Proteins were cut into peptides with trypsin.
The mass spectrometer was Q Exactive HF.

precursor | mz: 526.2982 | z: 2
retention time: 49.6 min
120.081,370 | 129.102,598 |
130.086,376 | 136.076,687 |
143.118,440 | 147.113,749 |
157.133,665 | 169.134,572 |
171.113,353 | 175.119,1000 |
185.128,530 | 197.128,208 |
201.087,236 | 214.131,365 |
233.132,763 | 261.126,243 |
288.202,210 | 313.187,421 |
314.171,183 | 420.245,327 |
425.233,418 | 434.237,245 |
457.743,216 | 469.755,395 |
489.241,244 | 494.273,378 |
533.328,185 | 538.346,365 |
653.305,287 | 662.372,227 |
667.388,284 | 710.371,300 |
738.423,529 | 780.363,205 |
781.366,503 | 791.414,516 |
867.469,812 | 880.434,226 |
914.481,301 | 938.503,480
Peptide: LAEAEHLIR
Conf.: 0.99
Molecular formula: C46H78N14O14 | Mass error: -0.3 ppm | Matched intensity: 37% | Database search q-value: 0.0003 | Precursor neutral mass: 1050.582 Da
Assignments:
a2 157.13
y1 175.12
b2 185.13
y2 288.20
b3 314.17
y7-H2O^2 425.23
y7^2 434.24
y8^2 469.76
y4 538.35
y5 667.39
y6 738.42
y7 867.47
y8 938.50
Probably co-isolated: M(ox)LEEISSVK/2 at m/z 526.27, with y1 147.11, b2 261.13, y4 420.25, y5 533.33, y6 662.37, y7 791.41